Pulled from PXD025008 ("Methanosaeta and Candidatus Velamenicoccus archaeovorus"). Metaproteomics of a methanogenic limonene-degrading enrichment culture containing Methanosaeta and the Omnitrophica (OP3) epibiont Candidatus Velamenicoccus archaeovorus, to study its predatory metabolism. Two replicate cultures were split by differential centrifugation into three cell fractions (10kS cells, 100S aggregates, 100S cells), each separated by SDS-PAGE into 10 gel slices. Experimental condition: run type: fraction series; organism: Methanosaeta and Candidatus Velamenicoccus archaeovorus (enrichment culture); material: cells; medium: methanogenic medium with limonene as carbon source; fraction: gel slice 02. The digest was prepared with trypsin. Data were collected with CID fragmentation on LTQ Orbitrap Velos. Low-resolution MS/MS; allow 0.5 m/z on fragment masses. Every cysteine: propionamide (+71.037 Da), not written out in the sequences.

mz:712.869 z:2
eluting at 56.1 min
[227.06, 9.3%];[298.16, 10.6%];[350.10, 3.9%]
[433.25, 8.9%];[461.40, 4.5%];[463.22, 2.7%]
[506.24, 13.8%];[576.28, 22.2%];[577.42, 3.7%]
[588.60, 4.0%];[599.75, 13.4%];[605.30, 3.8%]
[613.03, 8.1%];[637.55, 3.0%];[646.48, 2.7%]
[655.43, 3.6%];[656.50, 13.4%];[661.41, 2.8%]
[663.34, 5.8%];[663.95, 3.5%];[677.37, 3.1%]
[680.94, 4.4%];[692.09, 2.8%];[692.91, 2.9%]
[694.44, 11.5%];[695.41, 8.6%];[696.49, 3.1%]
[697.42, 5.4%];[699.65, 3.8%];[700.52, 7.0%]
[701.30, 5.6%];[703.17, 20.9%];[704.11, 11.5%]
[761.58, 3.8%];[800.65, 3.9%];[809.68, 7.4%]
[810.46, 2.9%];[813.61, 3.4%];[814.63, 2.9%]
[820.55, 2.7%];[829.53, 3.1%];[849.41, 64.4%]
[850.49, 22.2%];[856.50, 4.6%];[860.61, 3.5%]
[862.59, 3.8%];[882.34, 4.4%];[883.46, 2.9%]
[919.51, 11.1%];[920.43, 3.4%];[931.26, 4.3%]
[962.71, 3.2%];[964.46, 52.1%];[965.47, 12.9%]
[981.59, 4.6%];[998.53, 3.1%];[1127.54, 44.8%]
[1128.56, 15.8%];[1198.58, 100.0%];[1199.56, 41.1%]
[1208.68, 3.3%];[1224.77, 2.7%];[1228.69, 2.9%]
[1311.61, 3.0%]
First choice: ILAYDPFVTEEK, 99%
Modifications: none
Chemical formula: C67H101N13O21
Share of listed intensity explained: 71%
Bonds covered: 7 of 11
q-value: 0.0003
Observed mass: 1423.723 Da
Order taken from the database: P6-F7, T9-K12
Assigned peaks: b2 = 227.06; b3 = 298.16; a4 = 433.25; b4 = 461.40; y4 = 506.24; b5 = 576.28; b5 isotope = 577.42; y10++ = 599.75; y5 = 605.30; b6-H2O = 655.43; y11++ = 656.50; b7 = 820.55; y7 = 849.41; y7 isotope = 850.49; b8 = 919.51; b8 isotope = 920.43; y8 = 964.46; y8 isotope = 965.47; y9 = 1127.54; y9 isotope = 1128.56; y10 = 1198.58; y10 isotope = 1199.56; y11 = 1311.61